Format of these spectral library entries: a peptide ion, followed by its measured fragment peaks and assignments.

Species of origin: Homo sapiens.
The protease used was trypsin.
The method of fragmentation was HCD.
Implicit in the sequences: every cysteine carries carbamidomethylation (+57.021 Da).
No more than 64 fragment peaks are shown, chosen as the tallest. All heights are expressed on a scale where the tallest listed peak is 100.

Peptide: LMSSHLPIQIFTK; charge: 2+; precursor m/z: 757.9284
mz=101.072 relInt=10 id=Imm-Q
mz=102.056 relInt=4
mz=110.072 relInt=26 id=Imm-H
mz=120.082 relInt=25 id=Imm-F
mz=129.103 relInt=24 id=y1-H2O
mz=130.087 relInt=13 id=y1-NH3
mz=136.077 relInt=15
mz=147.114 relInt=26 id=y1
mz=157.098 relInt=5
mz=169.135 relInt=23
mz=173.129 relInt=4
mz=175.120 relInt=6
mz=183.150 relInt=4 id=int LP-CO
mz=185.166 relInt=5
mz=186.088 relInt=4
mz=201.125 relInt=4
mz=211.146 relInt=5 id=int LP
mz=217.138 relInt=25 id=a2
mz=223.157 relInt=6 id=int HL-CO
mz=225.100 relInt=9 id=int SH
mz=230.151 relInt=6 id=y2-H2O
mz=235.146 relInt=5
mz=245.133 relInt=12 id=b2
mz=248.162 relInt=33 id=y2
mz=249.125 relInt=5 id=int FT
mz=251.152 relInt=11 id=int HL
mz=312.132 relInt=14 id=int SSH
mz=332.165 relInt=4 id=b3
mz=338.185 relInt=7 id=int SHL
mz=339.205 relInt=16 id=int PIQ
mz=395.231 relInt=29 id=y3
mz=408.205 relInt=4
mz=425.217 relInt=14 id=int SSHL
mz=436.200 relInt=9
mz=452.290 relInt=12 id=int LPIQ
mz=504.274 relInt=16 id=b9++
mz=508.316 relInt=12 id=y4
mz=510.253 relInt=4
mz=528.263 relInt=21 id=a5
mz=538.248 relInt=10 id=b5-H2O
mz=538.302 relInt=5
mz=548.832 relInt=7 id=y9++
mz=556.258 relInt=37 id=b5
mz=560.816 relInt=5 id=b10++
mz=592.349 relInt=5 id=y10++
mz=599.359 relInt=9 id=int PIQIF
mz=635.865 relInt=13 id=y11++
mz=636.369 relInt=19 id=y5
mz=641.349 relInt=17 id=a6
mz=651.331 relInt=7 id=b6-H2O
mz=669.343 relInt=49 id=b6
mz=701.388 relInt=13 id=y12++
mz=748.924 relInt=7 id=prec-H2O++
mz=846.514 relInt=100 id=y7
mz=879.483 relInt=9 id=b8
mz=942.474 relInt=9
mz=959.598 relInt=28 id=y8
mz=1007.541 relInt=21 id=b9
mz=1079.534 relInt=11
mz=1096.661 relInt=9 id=y9
mz=1120.627 relInt=14 id=b10
mz=1183.694 relInt=5 id=y10
mz=1267.699 relInt=7 id=b11
mz=1270.721 relInt=15 id=y11
Posterior probability: 99%

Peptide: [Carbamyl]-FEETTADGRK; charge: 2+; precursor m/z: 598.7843
mz=191.081 relInt=46 id=b1
mz=199.106 relInt=6
mz=229.094 relInt=5
mz=232.140 relInt=7
mz=244.093 relInt=18 id=int ADG
mz=249.123 relInt=27
mz=259.091 relInt=10 id=int EE
mz=277.118 relInt=39
mz=303.096 relInt=7
mz=320.125 relInt=31 id=b2
mz=324.174 relInt=6 id=y6++
mz=353.183 relInt=19
mz=360.236 relInt=55 id=y3
mz=374.703 relInt=11 id=y7++
mz=378.708 relInt=21
mz=406.162 relInt=16
mz=430.218 relInt=19 id=y8-H2O++
mz=439.221 relInt=10 id=y8++
mz=449.167 relInt=6 id=b3
mz=452.256 relInt=6
mz=456.726 relInt=6
mz=464.494 relInt=5
mz=475.262 relInt=23 id=y4
mz=485.287 relInt=20
mz=485.727 relInt=6
mz=493.222 relInt=23
mz=494.742 relInt=16 id=y9-H2O++
mz=503.744 relInt=19 id=y9++
mz=519.254 relInt=7
mz=532.211 relInt=6 id=b4-H2O
mz=546.302 relInt=43 id=y5
mz=550.963 relInt=11
mz=551.293 relInt=19
mz=551.624 relInt=7
mz=559.262 relInt=6
mz=569.306 relInt=11
mz=569.560 relInt=22
mz=569.810 relInt=21
mz=577.277 relInt=88
mz=581.257 relInt=11
mz=589.771 relInt=8 id=prec-H2O++
mz=590.264 relInt=46 id=prec-NH3++
mz=590.748 relInt=7
mz=594.057 relInt=7
mz=636.658 relInt=8
mz=647.347 relInt=77 id=y6
mz=686.339 relInt=6
mz=694.304 relInt=18
mz=710.298 relInt=7
mz=739.377 relInt=8
mz=748.394 relInt=100 id=y7
mz=749.386 relInt=10
mz=759.391 relInt=7
mz=788.854 relInt=7
mz=807.391 relInt=26
mz=817.418 relInt=7
mz=817.913 relInt=18
mz=823.386 relInt=21
mz=859.423 relInt=27 id=y8-H2O
mz=877.435 relInt=80 id=y8
mz=912.445 relInt=7
mz=954.431 relInt=9
mz=985.443 relInt=22
mz=1006.474 relInt=44 id=y9
Posterior probability: 99%